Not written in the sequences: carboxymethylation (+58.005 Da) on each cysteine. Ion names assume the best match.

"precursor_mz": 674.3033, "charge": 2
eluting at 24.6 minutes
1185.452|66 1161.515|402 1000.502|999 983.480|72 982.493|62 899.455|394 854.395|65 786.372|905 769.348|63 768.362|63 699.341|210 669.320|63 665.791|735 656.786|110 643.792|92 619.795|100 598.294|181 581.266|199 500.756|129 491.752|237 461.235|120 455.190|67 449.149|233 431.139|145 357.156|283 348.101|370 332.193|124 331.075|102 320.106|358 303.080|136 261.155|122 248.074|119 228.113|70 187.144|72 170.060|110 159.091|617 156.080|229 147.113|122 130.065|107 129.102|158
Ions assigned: 147.113 y1 +K, 261.155 y2 +N, 332.193 y3 +A, 461.235 y4 +E, 598.294 y5 +H, 699.341 y6 +T, 786.372 y7 +S, 899.455 y8 +I, 1000.502 y9 +T, 500.756 y9++, 1161.515 y10 +C, 581.266 y10++, 348.101 b2 +WC, 449.149 b3 +T, 129.102 y1-H2O, 768.362 y7-H2O, 769.348 y7-NH3, 982.493 y9-H2O, 983.480 y9-NH3, 491.752 y9-H2O++, 431.139 b3-H2O, 320.106 a2, 665.791 precursor-NH3++, 455.190 int STHE, 159.091 W immonium
Assignment: WCTISTHEANK (prob. 99%)
Modifications: only the fixed ones
Formula: C57H86N16O20S
Theoretical neutral mass: 1346.5925 Da
Precursor error: -0.3 ppm
Matched intensity: 80%
Bonds covered: 10 of 10
Observed mass: 1346.592 Da

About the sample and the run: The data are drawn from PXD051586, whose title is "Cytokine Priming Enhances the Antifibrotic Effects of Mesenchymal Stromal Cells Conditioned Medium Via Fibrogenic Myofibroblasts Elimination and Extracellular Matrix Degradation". The material is from Homo sapiens. Conditions of this sample: strain: adipose-derived mesenchymal stromal cells; material: conditioned medium; treatment: none (resting); extract: proteins retained on 3 kDa filter. The proteins were cleaved with trypsin. Which instrument? Orbitrap Fusion.